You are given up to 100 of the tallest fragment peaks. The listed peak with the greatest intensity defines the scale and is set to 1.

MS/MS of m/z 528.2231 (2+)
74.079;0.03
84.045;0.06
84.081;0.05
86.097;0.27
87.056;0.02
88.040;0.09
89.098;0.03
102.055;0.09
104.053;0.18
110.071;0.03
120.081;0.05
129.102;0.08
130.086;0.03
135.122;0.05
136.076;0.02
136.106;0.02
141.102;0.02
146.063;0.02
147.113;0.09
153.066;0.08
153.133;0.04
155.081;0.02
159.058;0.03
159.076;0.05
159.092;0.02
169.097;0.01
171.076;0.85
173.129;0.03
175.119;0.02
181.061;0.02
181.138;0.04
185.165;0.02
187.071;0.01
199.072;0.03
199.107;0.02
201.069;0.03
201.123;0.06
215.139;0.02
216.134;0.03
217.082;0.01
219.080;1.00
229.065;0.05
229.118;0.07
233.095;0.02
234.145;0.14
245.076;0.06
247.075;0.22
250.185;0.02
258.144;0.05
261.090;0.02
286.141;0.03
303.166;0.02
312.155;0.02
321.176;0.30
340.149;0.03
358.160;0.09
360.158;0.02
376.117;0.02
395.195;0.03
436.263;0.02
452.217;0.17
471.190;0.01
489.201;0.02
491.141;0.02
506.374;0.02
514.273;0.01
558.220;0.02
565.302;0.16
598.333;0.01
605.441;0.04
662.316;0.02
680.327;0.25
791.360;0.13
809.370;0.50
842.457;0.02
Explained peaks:
* 219.080 = a2
* 809.370 = y7
* 321.176 = y3
* 86.097 = imm(L/I)
* 680.327 = y6
* 247.075 = b2
* 104.053 = imm(M)
* 452.217 = y4
* 565.302 = y5
* 234.145 = y2
* 791.360 = y7-H2O
* 88.040 = a1
* 102.055 = imm(E)
* 147.113 = y1
* 358.160 = int(EDL)
* 129.102 = y1-H2O
* 229.118 = int(DL)
* 201.123 = int(DL-CO)
* 245.076 = int(ED)
* 84.045 = imm(E-H2O)
* 229.065 = b2-H2O
* 84.081 = imm(K-NH3)
* 216.134 = y2-H2O
* 340.149 = int(EDL-H2O)
* 130.086 = y1-NH3
* 261.090 = int(ME)
* 376.117 = b3
* 491.141 = b4
* 303.166 = y3-H2O
* 360.158 = int(DLM)
* 233.095 = int(ME-CO)
* 662.316 = y6-H2O
* 489.201 = int(MEDL)
* 217.082 = int(ED-CO)
Sequence: DMEDLMSSK
Est. probability: 99%
PTMs: none
Chemical formula: C41H70N10O18S2
Explained intensity: 69%
Bonds covered: 7 of 8

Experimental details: Source organism: Homo sapiens. Sample details: strain: HCA2-hTert; material: primary fibroblasts; genotype: ATG7 knockout; treatment: heavy SILAC labeling (13C6 Arg, 13C6 Lys); time: 6 days of labeling; medium: SILAC MEM with 15% dialyzed FBS; setting: confluent quiescent culture. Ions fragmented via HCD.